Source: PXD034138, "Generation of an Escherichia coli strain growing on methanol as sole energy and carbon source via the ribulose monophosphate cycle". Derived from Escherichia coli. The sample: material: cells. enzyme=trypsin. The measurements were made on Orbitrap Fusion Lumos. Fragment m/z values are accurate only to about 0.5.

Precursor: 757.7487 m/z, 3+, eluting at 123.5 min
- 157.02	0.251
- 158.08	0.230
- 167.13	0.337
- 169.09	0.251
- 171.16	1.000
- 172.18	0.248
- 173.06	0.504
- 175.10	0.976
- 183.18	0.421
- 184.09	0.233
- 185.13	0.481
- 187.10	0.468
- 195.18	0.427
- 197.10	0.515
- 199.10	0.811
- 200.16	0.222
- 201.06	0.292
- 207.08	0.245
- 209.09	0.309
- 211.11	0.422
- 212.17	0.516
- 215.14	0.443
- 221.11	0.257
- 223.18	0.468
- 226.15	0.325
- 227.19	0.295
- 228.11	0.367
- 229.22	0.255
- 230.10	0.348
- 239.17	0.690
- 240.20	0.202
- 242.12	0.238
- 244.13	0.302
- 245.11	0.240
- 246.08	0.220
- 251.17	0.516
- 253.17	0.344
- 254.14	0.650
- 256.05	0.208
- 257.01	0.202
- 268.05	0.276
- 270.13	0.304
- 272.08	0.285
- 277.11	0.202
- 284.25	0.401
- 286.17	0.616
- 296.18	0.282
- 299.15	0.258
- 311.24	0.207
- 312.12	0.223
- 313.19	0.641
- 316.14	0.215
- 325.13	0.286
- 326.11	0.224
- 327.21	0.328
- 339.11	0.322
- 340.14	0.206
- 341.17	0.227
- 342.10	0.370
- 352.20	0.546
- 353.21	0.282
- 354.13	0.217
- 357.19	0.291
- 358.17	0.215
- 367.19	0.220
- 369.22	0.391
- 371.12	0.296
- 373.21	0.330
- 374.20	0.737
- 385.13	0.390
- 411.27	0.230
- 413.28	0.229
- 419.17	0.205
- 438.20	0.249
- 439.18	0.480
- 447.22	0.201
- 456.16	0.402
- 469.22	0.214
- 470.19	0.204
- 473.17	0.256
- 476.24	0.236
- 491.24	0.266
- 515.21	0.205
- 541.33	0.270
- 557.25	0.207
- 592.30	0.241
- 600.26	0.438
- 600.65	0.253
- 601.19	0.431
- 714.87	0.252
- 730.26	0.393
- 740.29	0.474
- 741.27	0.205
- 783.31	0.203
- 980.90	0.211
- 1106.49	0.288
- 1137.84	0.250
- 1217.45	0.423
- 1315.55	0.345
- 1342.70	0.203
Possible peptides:
1. VVITATQMLDSMIKNPRPTR (99%)
Modifications: none | Molecular formula: C97H171N29O29S2 | Monoisotopic mass: 2270.2239 Da | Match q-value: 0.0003 | Source protein: Pyruvate kinase I (pykF, P0AD62) | Protein positions: 273-292 | Organism: Escherichia coli | Residues the ladder does not order: A5-M8, S11-M12, I13-K14, N15-R17, P18-T19
Ions assigned: 171.16 is a2, 175.10 is y1, 199.10 is b2, 284.25 is a3, 312.12 is b3, 373.21 is y3, 413.28 is b4, 439.18 is y11+++, 491.24 is y8++, 600.26 is y10++, 714.87 is y12++, 740.29 is y6, 741.27 is y6 13C, 980.90 is y17++